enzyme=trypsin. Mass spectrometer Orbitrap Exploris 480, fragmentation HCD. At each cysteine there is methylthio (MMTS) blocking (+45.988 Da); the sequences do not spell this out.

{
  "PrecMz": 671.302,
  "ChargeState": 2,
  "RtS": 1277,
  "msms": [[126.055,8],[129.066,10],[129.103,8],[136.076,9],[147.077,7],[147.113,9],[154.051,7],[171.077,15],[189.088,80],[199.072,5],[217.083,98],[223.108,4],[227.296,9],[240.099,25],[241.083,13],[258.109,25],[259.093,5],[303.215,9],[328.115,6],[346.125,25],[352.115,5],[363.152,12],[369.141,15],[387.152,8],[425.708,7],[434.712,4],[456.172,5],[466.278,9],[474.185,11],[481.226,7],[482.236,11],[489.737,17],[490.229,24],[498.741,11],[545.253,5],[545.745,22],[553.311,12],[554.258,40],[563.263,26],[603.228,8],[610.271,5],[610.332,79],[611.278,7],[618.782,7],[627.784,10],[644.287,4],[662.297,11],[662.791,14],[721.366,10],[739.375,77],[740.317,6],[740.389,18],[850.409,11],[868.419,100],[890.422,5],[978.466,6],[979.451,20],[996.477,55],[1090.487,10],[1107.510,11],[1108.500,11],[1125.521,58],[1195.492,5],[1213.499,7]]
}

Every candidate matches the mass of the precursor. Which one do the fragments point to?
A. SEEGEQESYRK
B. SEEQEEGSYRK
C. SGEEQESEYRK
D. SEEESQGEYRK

B
Ion types: b and y; matched: 12 for A, 18 for B, 5 for C and 11 for D.

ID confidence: confident
Ions assigned: {"147.113": "y1 +K", "303.215": "y2 +R", "466.278": "y3 +Y", "553.311": "y4 +S", "610.332": "y5 +G", "739.375": "y6 +E", "868.419": "y7 +E", "434.712": "y7++", "996.477": "y8 +Q", "498.741": "y8++", "1125.521": "y9 +E", "563.263": "y9++", "627.784": "y10++ +E", "217.083": "b2 +SE", "346.125": "b3 +E", "474.185": "b4 +Q", "603.228": "b5 +E", "1195.492": "b10", "129.103": "y1-H2O", "721.366": "y6-H2O", "850.409": "y7-H2O", "425.708": "y7-H2O++", "978.466": "y8-H2O", "979.451": "y8-NH3", "489.737": "y8-H2O++", "490.229": "y8-NH3++", "1107.510": "y9-H2O", "1108.500": "y9-NH3", "554.258": "y9-H2O++", "618.782": "y10-H2O++", "199.072": "b2-H2O", "328.115": "b3-H2O", "456.172": "b4-H2O", "189.088": "a2", "662.297": "prec-H2O++", "662.791": "prec-NH3++", "240.099": "int(EQ-H2O)", "241.083": "int(EE-H2O)", "258.109": "int(EQ)", "259.093": "int(EE)", "369.141": "int(EEQ-H2O)", "387.152": "int(EEQ)", "136.076": "imm Y"}